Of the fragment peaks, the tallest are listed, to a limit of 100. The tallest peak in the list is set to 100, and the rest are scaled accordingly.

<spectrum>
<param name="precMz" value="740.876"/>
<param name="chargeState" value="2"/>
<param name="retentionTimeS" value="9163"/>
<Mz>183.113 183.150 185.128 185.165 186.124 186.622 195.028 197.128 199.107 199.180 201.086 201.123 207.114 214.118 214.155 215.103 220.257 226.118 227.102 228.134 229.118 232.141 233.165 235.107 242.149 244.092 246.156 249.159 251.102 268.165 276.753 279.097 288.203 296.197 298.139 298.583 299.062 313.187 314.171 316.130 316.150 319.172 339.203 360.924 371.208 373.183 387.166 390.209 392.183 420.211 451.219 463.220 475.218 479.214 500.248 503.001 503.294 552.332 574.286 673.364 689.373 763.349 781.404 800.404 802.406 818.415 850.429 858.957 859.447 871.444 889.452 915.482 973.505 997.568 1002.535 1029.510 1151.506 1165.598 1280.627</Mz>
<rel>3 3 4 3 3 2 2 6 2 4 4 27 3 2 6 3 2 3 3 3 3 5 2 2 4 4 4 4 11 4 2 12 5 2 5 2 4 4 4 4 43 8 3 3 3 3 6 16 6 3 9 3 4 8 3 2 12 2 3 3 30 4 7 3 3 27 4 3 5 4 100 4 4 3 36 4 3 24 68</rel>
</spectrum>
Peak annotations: 183.113 is b2-H2O, 185.128 is internal IA, 201.086 is internal AE, 201.123 is b2, 215.103 is internal VD, 232.141 is y2, 251.102 is internal DY-CO, 279.097 is internal DY, 298.139 is b3-H2O, 314.171 is internal IAE, 316.130 is internal EW, 316.150 is b3, 319.172 is y3, 371.208 is internal WIA, 373.183 is y4-NH3, 387.166 is internal AEW, 390.209 is y4, 392.183 is internal DYI, 451.219 is a4, 463.220 is internal DYIA, 479.214 is b4, 500.248 is internal IAEW, 503.294 is y5, 574.286 is b5-H2O, 689.373 is y6, 800.404 is y7-H2O, 818.415 is y7, 871.444 is y8-H2O, 889.452 is y8, 1002.535 is y9, 1165.598 is y10, 1280.627 is y11
Hits: {"TVDYIAEWIASGR": 0.99}
Mods: none | Chemical formula: C67H101N17O21 | Calculated monoisotopic mass: 1479.7358 Da | Intensity explained: 76% | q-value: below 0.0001 | Protein: Glycosyltransferase (CT0344, Q8KFI2) | Location: 394-406 | Species: Chlorobaculum tepidum

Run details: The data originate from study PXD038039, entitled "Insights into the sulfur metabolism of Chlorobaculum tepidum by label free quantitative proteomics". The sample was prepared from Chlorobaculum tepidum TLS. Sample conditions: material: whole cell lysate; time: 40 hours post incubation. Digestion enzyme: trypsin. These are HCD spectra.